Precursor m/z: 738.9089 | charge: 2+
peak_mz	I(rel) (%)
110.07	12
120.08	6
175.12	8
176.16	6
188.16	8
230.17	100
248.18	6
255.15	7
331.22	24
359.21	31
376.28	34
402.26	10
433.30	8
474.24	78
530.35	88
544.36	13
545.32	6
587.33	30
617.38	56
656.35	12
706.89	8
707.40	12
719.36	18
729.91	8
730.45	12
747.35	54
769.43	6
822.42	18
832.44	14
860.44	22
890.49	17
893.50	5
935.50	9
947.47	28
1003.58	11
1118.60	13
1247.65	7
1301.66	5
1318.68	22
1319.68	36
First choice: [TMT6plex]-EDLC[Carbamidomethyl]ISPGK[TMT6plex], firm
Mods: a TMT 6/10/11-plex tag on the N-terminus, carbamidomethylation on C4 and a TMT 6/10/11-plex tag on K9
Formula: C58[13C]8H111N13[15N]2O20S
Theoretical neutral mass: 1475.8060 Da
Matched intensity: 73%
Bonds covered: 8 of 8
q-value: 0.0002
Stretches of unproven order: none
Fragment matches: y1 +K[TMT6plex] 376.28 | y2 +G 433.30 | y3 +P 530.35 | y4 +S 617.38 | y6 +C[Carbamidomethyl]I 890.49 | y7 +L 1003.58 | y8 +D 1118.60 | b1 +[TMT6plex]-E 359.21 | b2 +D 474.24 | b3 +L 587.33 | b4 +C[Carbamidomethyl] 747.35 | b5 +I 860.44 | b6 +S 947.47 | a1 331.22 | a4 719.36 | a5 832.44 | parent-H2O++ 729.91 | cleaved tag 230.17

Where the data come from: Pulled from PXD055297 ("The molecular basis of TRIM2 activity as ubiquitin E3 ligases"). The study covers Homo sapiens and Mus musculus. Sample conditions: method: TMT isobaric labelling, high pH reversed-phase fractionation, nanoLC-MS/MS DDA; fraction: fraction 10. Digested with trypsin. Peptides were fragmented with HCD.